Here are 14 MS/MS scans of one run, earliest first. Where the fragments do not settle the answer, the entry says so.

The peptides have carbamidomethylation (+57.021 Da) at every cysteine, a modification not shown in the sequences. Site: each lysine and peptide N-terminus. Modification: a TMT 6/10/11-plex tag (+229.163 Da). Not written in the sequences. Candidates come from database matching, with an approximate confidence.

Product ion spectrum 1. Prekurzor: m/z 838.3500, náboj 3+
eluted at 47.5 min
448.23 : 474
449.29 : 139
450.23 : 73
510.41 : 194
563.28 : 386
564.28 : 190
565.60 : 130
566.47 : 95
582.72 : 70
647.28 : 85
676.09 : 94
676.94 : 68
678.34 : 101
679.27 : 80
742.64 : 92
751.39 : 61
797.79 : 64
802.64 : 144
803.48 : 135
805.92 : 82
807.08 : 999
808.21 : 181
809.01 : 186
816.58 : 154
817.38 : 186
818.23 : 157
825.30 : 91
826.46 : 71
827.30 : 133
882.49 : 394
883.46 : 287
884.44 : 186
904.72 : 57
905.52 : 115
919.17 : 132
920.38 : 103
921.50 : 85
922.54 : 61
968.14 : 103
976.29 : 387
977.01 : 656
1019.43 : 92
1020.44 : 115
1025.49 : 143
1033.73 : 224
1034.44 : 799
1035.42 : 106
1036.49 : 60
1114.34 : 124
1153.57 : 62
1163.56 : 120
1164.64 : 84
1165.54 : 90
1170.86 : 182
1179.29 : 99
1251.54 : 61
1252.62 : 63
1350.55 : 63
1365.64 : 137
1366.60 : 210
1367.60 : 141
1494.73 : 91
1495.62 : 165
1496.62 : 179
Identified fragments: 448.23 = y3 +CLR, 563.28 = y4 +N(deam), 678.34 = y5 +D, 825.30 = y6 +F, 882.49 = y7 +G, 1019.43 = y8 +H, 510.41 = y8^2+, 1350.55 = y11 +SDE, 676.09 = y11^2+, 797.79 = y13^2+ +NE, 647.28 = b4, 1034.44 = b7 +CLN, 1163.56 = b8 +E, 1365.64 = b10 +SD, 1494.73 = b11 +E, 816.58 = b12^2+ +H, 976.29 = b15^2+ +GFD, 1033.73 = b16^2+ +N(deam), 449.29 = y3 13C, 564.28 = y4 13C, 883.46 = y7 13C, 1035.42 = b7 13C, 1164.64 = b8 13C
Assignment: AGCECLNESDEHGFDN(deam)CLR
Reliability: 0.98
Monoisotopic mass: 2512.0256 Da; Explained intensity: 44%

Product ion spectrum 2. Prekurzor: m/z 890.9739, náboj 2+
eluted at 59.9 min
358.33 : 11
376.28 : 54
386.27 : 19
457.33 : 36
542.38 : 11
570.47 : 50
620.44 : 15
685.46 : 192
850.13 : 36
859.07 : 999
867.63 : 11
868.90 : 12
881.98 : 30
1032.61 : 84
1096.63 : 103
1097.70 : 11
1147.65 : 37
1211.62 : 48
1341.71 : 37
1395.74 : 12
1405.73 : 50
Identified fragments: 376.28 = y1 +K, 620.44 = y3 +ED, 1096.63 = y7, 1211.62 = y8 +N(deam), 1395.74 = y10 +AI, 386.27 = b2 +GV, 457.33 = b3 +A, 570.47 = b4 +I, 685.46 = b5 +N(deam), 1032.61 = b8 +M(ox)VT, 1405.73 = b11 +EED, 542.38 = a4, 881.98 = precursor-H2O^2+, 1097.70 = y7 13C
Assignment: GVAIN(deam)M(ox)VTEEDK
Reliability: 0.99
Monoisotopic mass: 1779.9330 Da; Explained intensity: 39%

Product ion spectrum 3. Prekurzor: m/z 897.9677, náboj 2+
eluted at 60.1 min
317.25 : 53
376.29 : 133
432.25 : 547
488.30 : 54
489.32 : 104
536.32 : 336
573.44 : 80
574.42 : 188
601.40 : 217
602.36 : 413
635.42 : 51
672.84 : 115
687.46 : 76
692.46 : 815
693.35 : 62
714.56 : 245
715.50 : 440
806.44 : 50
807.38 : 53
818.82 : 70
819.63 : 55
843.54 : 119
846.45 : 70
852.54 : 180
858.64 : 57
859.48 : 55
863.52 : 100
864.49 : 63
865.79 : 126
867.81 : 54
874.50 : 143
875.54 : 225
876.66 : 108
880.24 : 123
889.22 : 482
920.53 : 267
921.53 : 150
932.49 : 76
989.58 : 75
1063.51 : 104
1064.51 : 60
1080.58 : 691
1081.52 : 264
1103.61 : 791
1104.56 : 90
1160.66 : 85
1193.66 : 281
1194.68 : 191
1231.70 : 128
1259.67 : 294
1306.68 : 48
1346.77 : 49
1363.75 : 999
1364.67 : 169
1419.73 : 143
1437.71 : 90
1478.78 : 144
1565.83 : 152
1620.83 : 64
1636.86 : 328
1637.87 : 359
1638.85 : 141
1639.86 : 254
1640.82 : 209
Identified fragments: 376.29 = y1 +K, 536.32 = y2 +C, 635.42 = y3 +V, 692.46 = y4 +G, 806.44 = y5 +N, 863.52 = y6 +G, 920.53 = y7 +G, 1080.58 = y8 +C, 1193.66 = y9 +I, 1306.68 = y10 +L, 1363.75 = y11 +G, 1478.78 = y12 +N(deam), 317.25 = b1 +S, 432.25 = b2 +N(deam), 489.32 = b3 +G, 602.36 = b4 +L, 715.50 = b5 +I, 875.54 = b6 +C, 932.49 = b7 +G, 989.58 = b8 +G, 1103.61 = b9 +N, 1160.66 = b10 +G, 1259.67 = b11 +V, 1419.73 = b12 +C, 846.45 = y6-NH3, 1063.51 = y8-NH3, 1346.77 = y11-NH3, 574.42 = a4, 687.46 = a5, 1231.70 = a11, 889.22 = precursor-H2O^2+, 693.35 = y4 13C, 864.49 = y6 13C, 876.66 = b6 13C, 921.53 = y7 13C, 1064.51 = y8-NH3 13C, 1081.52 = y8 13C, 1104.56 = b9 13C, 1194.68 = y9 13C, 1364.67 = y11 13C
Assignment: SN(deam)GLICGGNGVCK
Reliability: 0.98
Monoisotopic mass: 1793.9170 Da; Explained intensity: 74%

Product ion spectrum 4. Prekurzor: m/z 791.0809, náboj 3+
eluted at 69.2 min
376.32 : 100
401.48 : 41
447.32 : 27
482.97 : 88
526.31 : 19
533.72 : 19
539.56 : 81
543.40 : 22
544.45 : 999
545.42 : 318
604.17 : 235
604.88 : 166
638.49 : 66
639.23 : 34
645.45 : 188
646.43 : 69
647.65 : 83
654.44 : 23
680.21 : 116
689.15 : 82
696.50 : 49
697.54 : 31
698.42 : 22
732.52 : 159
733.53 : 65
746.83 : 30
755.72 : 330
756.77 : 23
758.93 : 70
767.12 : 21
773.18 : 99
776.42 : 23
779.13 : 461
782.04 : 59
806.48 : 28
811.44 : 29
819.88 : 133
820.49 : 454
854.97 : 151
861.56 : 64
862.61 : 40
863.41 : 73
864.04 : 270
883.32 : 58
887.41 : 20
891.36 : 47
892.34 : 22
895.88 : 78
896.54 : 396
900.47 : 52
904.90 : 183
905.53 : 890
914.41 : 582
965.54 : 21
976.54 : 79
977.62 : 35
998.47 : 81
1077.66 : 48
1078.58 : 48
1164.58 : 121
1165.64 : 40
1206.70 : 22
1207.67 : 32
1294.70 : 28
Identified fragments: 376.32 = y1 +K, 447.32 = y2 +A, 544.45 = y3 +P, 645.45 = y4 +T, 732.52 = y5 +S, 861.56 = y6 +E, 976.54 = y7 +D, 1164.58 = y9 +ST, 482.97 = b6^2+, 1206.70 = b8 +IE, 604.17 = b8^2+, 755.72 = b11^2+ +STD, 819.88 = b12^2+ +E, 863.41 = b13^2+ +S, 914.41 = b14^2+ +T, 998.47 = b16^2+ +PA, 526.31 = y3-H2O, 689.15 = b10-H2O^2+, 904.90 = b14-H2O^2+, 539.56 = y8^2+ or b7^2+, 647.65 = y10^2+ or b9^2+, 545.42 = y3 13C, 646.43 = y4 13C, 733.53 = y5 13C, 862.61 = y6 13C, 977.62 = y7 13C, 1165.64 = y9 13C
Assignment: GITHYYIESTDESTPAK as its M+1 isotope
Reliability: 0.99
Monoisotopic mass: 2369.2157 Da; Explained intensity: 51%

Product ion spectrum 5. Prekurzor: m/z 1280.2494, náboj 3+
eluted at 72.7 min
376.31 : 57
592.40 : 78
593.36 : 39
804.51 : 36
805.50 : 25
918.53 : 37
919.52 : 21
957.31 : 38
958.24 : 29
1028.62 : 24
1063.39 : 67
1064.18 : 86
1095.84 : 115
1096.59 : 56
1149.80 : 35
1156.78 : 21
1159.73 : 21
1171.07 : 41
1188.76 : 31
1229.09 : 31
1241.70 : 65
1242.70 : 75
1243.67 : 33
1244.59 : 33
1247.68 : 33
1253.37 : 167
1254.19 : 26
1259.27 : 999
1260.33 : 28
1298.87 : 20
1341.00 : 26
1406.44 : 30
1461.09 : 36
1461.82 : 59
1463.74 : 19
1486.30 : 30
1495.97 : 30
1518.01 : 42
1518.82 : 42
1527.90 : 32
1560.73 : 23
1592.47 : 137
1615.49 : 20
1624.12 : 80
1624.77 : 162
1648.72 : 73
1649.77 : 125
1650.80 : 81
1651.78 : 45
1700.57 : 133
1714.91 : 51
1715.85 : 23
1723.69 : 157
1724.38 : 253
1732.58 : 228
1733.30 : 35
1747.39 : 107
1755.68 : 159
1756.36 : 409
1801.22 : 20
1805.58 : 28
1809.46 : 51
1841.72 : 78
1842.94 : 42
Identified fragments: 376.31 = y1 +K, 592.40 = y3 +TD, 804.51 = y5 +PD, 918.53 = y6 +N, 1241.70 = y9 +PPE, 1095.84 = y16^2+, 1188.76 = y18^2+ +AD, 1253.37 = y19^2+ +E, 1755.68 = y28^2+, 1028.62 = b7, 1159.73 = b8 +M, 1648.72 = b13, 1723.69 = b28-NH3^2+, 593.36 = y3 13C, 919.52 = y6 13C
Assignment: VPTEENEMSSEADM(ox)ECLN(deam)QRPPENPDTDK as its M+1 isotope
Reliability: 0.55
Other possibilities: VPTEENEMSSEADM(ox)ECLNQ(deam)RPPENPDTDK as its M+1 isotope (prob. 0.15); VPTEENEMSSEADM(ox)ECLNQRPPEN(deam)PDTDK as its M+1 isotope (prob. 0.15); none of these (prob. 0.15)

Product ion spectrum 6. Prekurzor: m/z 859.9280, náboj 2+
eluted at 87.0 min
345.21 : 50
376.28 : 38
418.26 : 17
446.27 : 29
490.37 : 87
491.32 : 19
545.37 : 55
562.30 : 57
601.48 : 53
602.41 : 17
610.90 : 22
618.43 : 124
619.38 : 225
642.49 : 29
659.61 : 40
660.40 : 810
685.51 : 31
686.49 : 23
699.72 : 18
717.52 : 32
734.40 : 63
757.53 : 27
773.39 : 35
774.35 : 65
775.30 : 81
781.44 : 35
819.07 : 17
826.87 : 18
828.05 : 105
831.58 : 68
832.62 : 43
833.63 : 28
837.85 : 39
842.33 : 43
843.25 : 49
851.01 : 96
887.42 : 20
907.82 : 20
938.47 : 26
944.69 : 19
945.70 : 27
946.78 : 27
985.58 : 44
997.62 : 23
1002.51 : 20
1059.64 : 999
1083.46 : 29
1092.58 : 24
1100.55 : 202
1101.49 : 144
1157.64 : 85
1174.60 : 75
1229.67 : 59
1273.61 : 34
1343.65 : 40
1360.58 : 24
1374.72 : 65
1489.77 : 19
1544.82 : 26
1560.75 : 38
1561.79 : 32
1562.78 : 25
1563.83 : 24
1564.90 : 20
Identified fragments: 490.37 = y4, 619.38 = y5 +E, 734.40 = y6 +D, 1059.64 = y9 +PVQ(deam), 1174.60 = y10 +D, 1273.61 = y11 +V, 1374.72 = y12 +T, 345.21 = b1 +D, 446.27 = b2 +T, 545.37 = b3 +V, 660.40 = b4 +D, 757.53 = b5 +P, 985.58 = b7 +VQ(deam), 1100.55 = b8 +D, 1229.67 = b9 +E, 1360.58 = b10 +M, 1544.82 = b12 +LA, 1157.64 = y10-NH3, 642.49 = b4-H2O, 1343.65 = b10-NH3, 418.26 = a2, 851.01 = precursor-H2O^2+, 491.32 = y4 13C, 1101.49 = b8 13C
Assignment: DTVDPVQ(deam)DEMLAR
Reliability: 0.98
Monoisotopic mass: 1717.8396 Da; Explained intensity: 69%

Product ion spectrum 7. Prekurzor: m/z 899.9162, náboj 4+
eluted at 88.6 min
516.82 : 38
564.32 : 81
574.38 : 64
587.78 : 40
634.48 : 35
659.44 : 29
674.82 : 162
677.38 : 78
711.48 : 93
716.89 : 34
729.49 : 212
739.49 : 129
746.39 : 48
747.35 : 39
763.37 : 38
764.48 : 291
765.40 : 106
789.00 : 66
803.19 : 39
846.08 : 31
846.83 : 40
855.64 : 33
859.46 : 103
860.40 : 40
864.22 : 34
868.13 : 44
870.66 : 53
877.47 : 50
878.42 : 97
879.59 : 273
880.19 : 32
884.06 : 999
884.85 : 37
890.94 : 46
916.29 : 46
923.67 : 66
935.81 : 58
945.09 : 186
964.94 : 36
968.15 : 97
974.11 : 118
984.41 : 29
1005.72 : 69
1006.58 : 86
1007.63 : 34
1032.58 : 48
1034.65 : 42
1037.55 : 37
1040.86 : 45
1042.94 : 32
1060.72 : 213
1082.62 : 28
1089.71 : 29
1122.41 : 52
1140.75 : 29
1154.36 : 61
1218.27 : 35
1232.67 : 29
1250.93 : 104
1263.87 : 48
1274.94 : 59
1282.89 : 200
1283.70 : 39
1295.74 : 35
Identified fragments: 564.32 = y6, 677.38 = y7 +I, 764.48 = y8 +S, 1032.58 = y10 +HM, 1295.74 = y23^2+, 859.46 = b5, 1006.58 = b6 +F, 1232.67 = b8 +PE, 1089.71 = b16^2+, 1218.27 = b18^2+ +EQ, 1282.89 = b19^2+ +E, 974.11 = b22^3+ +HMS, 877.47 = y9-H2O, 878.42 = y9-NH3, 945.09 = b21^3+ or y25-H2O^3+, 765.40 = y8 13C, 860.40 = b5 13C, 1007.63 = b6 13C
Assignment: EEEELFPESERPEM(ox)LSEQEHMSISGSSAR as its M+1 isotope
Reliability: 0.98
Monoisotopic mass: 3594.6293 Da; Explained intensity: 30%

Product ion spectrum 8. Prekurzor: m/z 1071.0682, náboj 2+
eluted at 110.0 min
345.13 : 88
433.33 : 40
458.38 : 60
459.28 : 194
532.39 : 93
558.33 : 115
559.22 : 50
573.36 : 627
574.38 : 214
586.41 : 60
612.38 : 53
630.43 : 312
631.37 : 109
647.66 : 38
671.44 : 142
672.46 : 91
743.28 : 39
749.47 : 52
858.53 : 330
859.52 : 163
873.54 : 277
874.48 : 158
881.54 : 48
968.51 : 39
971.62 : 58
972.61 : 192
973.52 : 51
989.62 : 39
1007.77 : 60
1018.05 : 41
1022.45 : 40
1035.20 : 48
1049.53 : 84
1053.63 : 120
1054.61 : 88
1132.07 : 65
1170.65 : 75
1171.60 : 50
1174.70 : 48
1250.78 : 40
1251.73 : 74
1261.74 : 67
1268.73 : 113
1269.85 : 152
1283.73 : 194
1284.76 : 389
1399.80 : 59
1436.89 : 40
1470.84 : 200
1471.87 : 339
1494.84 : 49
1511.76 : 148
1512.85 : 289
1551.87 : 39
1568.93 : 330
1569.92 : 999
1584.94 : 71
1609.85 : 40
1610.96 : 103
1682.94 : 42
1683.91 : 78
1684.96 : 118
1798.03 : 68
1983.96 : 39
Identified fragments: 873.54 = y8, 972.61 = y9 +V, 1170.65 = y11 +TP, 1283.73 = y12 +L, 1568.93 = y15 +GID, 1683.91 = y16 +N(deam), 345.13 = b1 +D, 458.38 = b2 +L, 573.36 = b3 +N(deam), 858.53 = b6 +GID, 971.62 = b7 +L, 1268.73 = b10 +TPV, 1551.87 = y15-NH3, 1250.78 = b10-H2O, 1251.73 = b10-NH3, 1584.94 = a13, 630.43 = y6 or b4, 1511.76 = b12 or y14, 574.38 = b3 13C, 859.52 = b6 13C, 874.48 = y8 13C, 973.52 = y9 13C, 1171.60 = y11 13C
Assignment: DLN(deam)GIDLTPVQDTPVASR
Reliability: 0.95
Monoisotopic mass: 2140.1215 Da; Explained intensity: 44%

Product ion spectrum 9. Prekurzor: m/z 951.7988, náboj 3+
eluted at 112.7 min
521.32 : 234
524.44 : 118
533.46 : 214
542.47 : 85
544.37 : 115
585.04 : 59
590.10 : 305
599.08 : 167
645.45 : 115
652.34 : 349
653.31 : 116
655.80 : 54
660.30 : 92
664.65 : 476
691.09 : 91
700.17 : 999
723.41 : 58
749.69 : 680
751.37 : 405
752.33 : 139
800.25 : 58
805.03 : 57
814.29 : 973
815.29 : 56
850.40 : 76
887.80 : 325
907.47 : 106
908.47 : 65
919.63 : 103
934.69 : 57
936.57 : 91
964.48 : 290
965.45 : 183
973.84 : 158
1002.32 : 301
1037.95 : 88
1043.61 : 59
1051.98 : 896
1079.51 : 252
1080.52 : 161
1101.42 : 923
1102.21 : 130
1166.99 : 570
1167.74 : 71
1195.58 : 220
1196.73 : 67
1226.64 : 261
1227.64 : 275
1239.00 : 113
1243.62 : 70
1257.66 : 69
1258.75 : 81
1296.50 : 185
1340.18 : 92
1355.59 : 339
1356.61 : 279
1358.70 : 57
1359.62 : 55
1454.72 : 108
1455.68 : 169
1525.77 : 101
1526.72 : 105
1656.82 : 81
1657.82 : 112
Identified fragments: 521.32 = y5, 652.34 = y6 +M, 751.37 = y7 +V, 850.40 = y8 +V, 907.47 = y9 +G, 964.48 = y10 +G, 1079.51 = y11 +D, 1226.64 = y12 +F, 1355.59 = y13 +E, 1454.72 = y14 +V, 1525.77 = y15 +A, 1656.82 = y16 +M, 723.41 = b5, 542.47 = b9^2+, 599.08 = b10^2+ +I, 664.65 = b11^2+ +M, 700.17 = b12^2+ +A, 749.69 = b13^2+ +V, 814.29 = b14^2+ +E, 887.80 = b15^2+ +F, 973.84 = b17^2+ +DG, 1002.32 = b18^2+ +G, 1051.98 = b19^2+ +V, 1101.42 = b20^2+ +V, 1166.99 = b21^2+ +M, 1195.58 = b22^2+ +G, 1296.50 = b24^2+ +SD, 805.03 = b14-H2O^2+, 1239.00 = b23^2+ or y24-H2O^2+, 653.31 = y6 13C, 752.33 = y7 13C, 908.47 = y9 13C, 965.45 = y10 13C, 1080.52 = y11 13C, 1356.61 = y13 13C, 1526.72 = y15 13C
Assignment: AGEVHTGTTIMAVEFDGGVVMGSDSR as its M+1 isotope
Reliability: 0.99
Monoisotopic mass: 2851.3683 Da; Explained intensity: 79%

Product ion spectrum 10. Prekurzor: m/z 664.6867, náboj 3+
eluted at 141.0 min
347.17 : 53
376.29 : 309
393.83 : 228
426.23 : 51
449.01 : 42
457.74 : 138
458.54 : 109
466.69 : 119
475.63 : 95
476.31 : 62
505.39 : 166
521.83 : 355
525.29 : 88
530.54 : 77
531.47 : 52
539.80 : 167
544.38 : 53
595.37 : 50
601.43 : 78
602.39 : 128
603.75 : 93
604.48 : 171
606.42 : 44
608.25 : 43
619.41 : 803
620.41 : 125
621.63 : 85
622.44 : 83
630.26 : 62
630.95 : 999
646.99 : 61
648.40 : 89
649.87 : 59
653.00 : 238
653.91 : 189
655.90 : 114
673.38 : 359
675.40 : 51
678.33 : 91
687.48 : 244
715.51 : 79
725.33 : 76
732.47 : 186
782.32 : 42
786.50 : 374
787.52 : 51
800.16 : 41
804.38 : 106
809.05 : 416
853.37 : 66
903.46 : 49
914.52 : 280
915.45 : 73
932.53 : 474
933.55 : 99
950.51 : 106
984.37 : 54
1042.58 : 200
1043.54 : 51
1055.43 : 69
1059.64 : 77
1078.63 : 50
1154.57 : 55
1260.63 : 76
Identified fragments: 376.29 = y1 +K, 505.39 = y2 +E, 619.41 = y3 +N, 732.47 = y4 +I, 950.51 = y5 +W(diox), 1078.63 = y6 +Q, 539.80 = y6^2+, 603.75 = y7^2+ +Q, 544.38 = b3 +EAN, 673.38 = b4 +E, 786.50 = b5 +L, 393.83 = b5^2+, 914.52 = b6 +Q, 457.74 = b6^2+, 1042.58 = b7 +Q, 521.83 = b7^2+, 1260.63 = b8 +W(diox), 630.95 = b8^2+, 687.48 = b9^2+ +I, 809.05 = b11^2+ +NE, 601.43 = y3-H2O, 602.39 = y3-NH3, 715.51 = y4-NH3, 932.53 = y5-H2O, 678.33 = b9-H2O^2+, 620.41 = y3 13C, 787.52 = b5 13C, 915.45 = b6 13C, 1043.54 = b7 13C
Assignment: EANELQQW(diox)INEK
Reliability: 0.90
Monoisotopic mass: 1991.0366 Da; Explained intensity: 71%

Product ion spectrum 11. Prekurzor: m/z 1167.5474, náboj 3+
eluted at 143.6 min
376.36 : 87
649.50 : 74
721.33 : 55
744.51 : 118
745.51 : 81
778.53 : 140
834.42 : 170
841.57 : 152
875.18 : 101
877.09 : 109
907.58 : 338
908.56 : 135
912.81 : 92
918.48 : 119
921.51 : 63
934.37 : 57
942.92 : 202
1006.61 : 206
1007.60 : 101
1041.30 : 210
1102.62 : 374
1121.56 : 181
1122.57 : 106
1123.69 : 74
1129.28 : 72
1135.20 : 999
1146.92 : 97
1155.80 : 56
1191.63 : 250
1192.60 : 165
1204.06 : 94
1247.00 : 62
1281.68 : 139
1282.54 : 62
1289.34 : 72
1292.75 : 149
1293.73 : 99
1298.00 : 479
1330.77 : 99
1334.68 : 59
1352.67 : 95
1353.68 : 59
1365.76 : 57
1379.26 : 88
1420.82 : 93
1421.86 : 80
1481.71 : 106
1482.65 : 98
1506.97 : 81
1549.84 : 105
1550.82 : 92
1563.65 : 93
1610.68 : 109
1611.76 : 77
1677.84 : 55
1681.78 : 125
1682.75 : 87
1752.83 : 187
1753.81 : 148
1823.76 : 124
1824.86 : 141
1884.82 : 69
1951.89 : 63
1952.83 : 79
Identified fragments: 376.36 = y1 +K, 649.50 = y3 +CL, 778.53 = y4 +E, 907.58 = y5 +E, 1006.61 = y6 +V, 1191.63 = y8 +GQ, 1292.75 = y9 +T, 1420.82 = y10 +Q, 1549.84 = y11 +E, 1677.84 = y12 +Q, 875.18 = y13^2+ +A, 1247.00 = y20^2+, 721.33 = b4, 834.42 = b5 +I, 921.51 = b6 +S, 1121.56 = b8 +SL, 1352.67 = b10 +CA, 1481.71 = b11 +E, 1610.68 = b12 +E, 1681.78 = b13 +A, 841.57 = b13^2+, 1752.83 = b14 +A, 877.09 = b14^2+, 1823.76 = b15 +A, 912.81 = b15^2+, 1951.89 = b16 +Q, 1041.30 = b17^2+ +E, 1155.80 = b19^2+ +QT, 1298.00 = b22^2+ +GQV, 1506.97 = b25^2+ +EEC, 1563.65 = b26^2+ +L, 1281.68 = b9 or y21-H2O^2+, 908.56 = y5 13C, 1007.60 = y6 13C, 1122.57 = b8 13C, 1192.60 = y8 13C, 1293.73 = y9 13C, 1353.68 = b10 13C, 1421.86 = y10 13C, 1482.65 = b11 13C, 1550.82 = y11 13C, 1611.76 = b12 13C, 1682.75 = b13 13C, 1753.81 = b14 13C, 1824.86 = b15 13C, 1952.83 = b16 13C
Assignment: CSDEISSLCAEEAAAQEQTGQVEECLK
Reliability: 0.99
Monoisotopic mass: 3499.6159 Da; Explained intensity: 68%

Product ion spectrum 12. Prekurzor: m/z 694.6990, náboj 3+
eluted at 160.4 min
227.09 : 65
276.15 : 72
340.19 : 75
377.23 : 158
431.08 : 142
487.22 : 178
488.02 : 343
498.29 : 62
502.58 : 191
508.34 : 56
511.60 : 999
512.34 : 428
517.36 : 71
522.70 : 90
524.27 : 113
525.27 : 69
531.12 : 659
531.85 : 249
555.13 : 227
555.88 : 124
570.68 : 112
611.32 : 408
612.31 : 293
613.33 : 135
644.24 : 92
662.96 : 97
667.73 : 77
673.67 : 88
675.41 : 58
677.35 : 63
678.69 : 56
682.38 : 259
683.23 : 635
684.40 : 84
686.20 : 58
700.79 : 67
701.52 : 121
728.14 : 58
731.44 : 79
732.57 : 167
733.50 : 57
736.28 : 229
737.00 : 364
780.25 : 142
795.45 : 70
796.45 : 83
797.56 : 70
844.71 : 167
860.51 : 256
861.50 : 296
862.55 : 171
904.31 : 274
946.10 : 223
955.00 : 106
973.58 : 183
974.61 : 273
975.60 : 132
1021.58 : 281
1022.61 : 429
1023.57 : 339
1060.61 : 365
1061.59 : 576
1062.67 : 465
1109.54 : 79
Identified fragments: 276.15 = y2 +TR, 377.23 = y3 +T, 524.27 = y4 +M(ox), 611.32 = y5 +S, 682.38 = y6 +A, 795.45 = y7 +L, 1021.58 = y9 +PE, 511.60 = y9^2+, 555.13 = y10^2+ +S, 732.57 = y13^2+ +LEL, 517.36 = b2 +TW, 731.44 = b4 +TL, 860.51 = b5 +E, 973.58 = b6 +L, 1060.61 = b7 +S, 736.28 = b11^2+
Assignment: TWTLELSPELASM(ox)TTR as its M+1 isotope
Reliability: 0.99
Monoisotopic mass: 2080.0713 Da; Explained intensity: 30%

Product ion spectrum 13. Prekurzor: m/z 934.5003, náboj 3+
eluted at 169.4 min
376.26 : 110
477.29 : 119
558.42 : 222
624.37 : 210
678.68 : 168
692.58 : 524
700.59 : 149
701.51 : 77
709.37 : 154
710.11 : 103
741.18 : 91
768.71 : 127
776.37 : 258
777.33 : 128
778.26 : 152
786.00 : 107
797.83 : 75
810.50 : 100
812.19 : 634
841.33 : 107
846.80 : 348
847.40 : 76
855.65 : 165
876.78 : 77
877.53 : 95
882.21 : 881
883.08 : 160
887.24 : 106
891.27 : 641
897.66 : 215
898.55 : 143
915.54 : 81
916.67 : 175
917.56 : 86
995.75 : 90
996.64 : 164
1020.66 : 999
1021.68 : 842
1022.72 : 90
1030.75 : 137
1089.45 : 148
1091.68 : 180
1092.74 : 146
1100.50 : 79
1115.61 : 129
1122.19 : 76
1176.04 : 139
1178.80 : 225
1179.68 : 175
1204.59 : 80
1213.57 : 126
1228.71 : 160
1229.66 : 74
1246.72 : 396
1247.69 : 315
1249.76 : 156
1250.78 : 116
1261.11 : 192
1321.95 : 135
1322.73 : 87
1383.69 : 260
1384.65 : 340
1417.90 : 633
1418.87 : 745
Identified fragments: 376.26 = y1 +K, 477.29 = y2 +T, 624.37 = y3 +F, 810.50 = y5 +SV, 1020.66 = y7 +PL, 1091.68 = y8 +A, 1178.80 = y9 +S, 1249.76 = y10 +A, 1417.90 = y12 +PA, 709.37 = y12^2+, 778.26 = y13^2+ +H, 887.24 = y15^2+ +SM, 678.68 = y17^3+ +EM, 1122.19 = y19^2+ +PL, 558.42 = b3 +EQA, 768.71 = b5 +PL, 897.66 = b6 +E, 1115.61 = b8 +MS, 1246.72 = b9 +M, 1383.69 = b10 +H, 692.58 = b10^2+, 741.18 = b11^2+ +P, 776.37 = b12^2+ +A, 812.19 = b13^2+ +A, 855.65 = b14^2+ +S, 891.27 = b15^2+ +A, 1089.45 = b19^2+, 700.59 = y12-H2O^2+, 1228.71 = b9-H2O, 882.21 = b15-H2O^2+, 1030.75 = b18-H2O^2+, 898.55 = b6 13C, 1092.74 = y8 13C, 1179.68 = y9 13C, 1247.69 = b9 13C, 1250.78 = y10 13C
Assignment: EQAPLEMSMHPAASAPLSVFTK as its M+1 isotope
Reliability: 0.99
Monoisotopic mass: 2799.4705 Da; Explained intensity: 66%

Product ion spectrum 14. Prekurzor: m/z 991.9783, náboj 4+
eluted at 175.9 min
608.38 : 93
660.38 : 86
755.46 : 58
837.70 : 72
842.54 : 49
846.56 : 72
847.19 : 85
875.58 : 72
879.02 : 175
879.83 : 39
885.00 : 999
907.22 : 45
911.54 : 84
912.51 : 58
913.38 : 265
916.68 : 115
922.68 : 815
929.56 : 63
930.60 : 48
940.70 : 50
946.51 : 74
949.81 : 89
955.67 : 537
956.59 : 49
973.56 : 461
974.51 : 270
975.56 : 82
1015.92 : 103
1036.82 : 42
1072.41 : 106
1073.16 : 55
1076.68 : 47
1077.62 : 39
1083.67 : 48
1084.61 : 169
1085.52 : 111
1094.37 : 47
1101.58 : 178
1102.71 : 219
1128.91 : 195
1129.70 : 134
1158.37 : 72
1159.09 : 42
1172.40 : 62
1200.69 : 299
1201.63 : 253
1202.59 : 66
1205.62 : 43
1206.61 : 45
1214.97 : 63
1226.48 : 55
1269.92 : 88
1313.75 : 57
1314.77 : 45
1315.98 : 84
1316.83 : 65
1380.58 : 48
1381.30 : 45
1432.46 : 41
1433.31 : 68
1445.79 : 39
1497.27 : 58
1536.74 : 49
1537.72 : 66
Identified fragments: 660.38 = y5, 973.56 = y8 +PTD, 1101.58 = y9 +Q, 1200.69 = y10 +V, 1313.75 = y11 +I, 1036.82 = y18^2+, 1158.37 = y20^2+ +EN, 1315.98 = y23^2+ +SDI, 608.38 = b4, 755.46 = b5 +F, 842.54 = b6 +S, 929.56 = b7 +S, 1076.68 = b8 +F, 1205.62 = b9 +E, 1536.74 = b12 +ESD, 1015.92 = b16^2+, 1072.41 = b17^2+ +L, 1128.91 = b18^2+ +I, 1432.46 = b24^2+, 911.54 = y16^2+ or b7-H2O, 1084.61 = y19-H2O^2+ or y9-NH3, 930.60 = b7 13C, 974.51 = y8 13C, 1077.62 = b8 13C, 1201.63 = y10 13C, 1314.77 = y11 13C
Assignment: SSGFFSSFEESDIENHLISGHNIVQPTDIEENR as its M+1 isotope
Reliability: 0.55
Other possibilities: SSGFFSSFEESDIEN(deam)HLISGHNIVQPTDIEENR (prob. 0.40)

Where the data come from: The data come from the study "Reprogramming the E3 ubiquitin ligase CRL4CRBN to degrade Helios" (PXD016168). Taxonomy: Homo sapiens. Enzyme used for proteolysis: trypsin. Note that the data were acquired on Orbitrap Fusion Lumos with CID fragmentation. Fragment tolerance: 0.5 m/z.